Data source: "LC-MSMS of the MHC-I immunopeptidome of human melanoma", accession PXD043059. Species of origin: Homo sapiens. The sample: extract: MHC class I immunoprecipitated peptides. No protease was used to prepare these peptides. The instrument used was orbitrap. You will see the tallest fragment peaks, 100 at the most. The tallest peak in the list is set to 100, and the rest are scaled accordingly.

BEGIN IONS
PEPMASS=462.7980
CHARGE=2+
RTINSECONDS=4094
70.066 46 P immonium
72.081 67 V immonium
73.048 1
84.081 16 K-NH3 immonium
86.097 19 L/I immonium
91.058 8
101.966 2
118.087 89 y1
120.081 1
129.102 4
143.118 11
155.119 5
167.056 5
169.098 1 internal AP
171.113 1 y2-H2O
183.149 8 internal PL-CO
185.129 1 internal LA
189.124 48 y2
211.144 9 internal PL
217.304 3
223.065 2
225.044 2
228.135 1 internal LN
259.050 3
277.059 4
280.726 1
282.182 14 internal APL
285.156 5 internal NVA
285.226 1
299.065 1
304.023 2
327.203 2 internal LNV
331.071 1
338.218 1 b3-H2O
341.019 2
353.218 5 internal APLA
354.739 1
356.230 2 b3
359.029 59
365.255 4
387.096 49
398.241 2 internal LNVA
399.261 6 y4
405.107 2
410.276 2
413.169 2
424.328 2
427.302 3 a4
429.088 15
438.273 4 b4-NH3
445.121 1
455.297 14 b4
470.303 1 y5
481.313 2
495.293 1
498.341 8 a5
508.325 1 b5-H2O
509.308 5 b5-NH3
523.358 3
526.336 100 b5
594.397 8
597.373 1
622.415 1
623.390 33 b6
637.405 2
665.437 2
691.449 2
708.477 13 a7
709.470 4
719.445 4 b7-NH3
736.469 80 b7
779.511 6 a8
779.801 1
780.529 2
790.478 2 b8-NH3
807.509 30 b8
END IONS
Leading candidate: KLNVAPLAV
Assignment confidence: 0.99
Competing matches: none
Modified residues: none | Molecular formula: C43H77N11O11 | Calculated mass: 923.5804 Da | Precursor mass error: +1.1 ppm | Bond coverage: 6 of 8 | Precursor neutral mass: 923.581 Da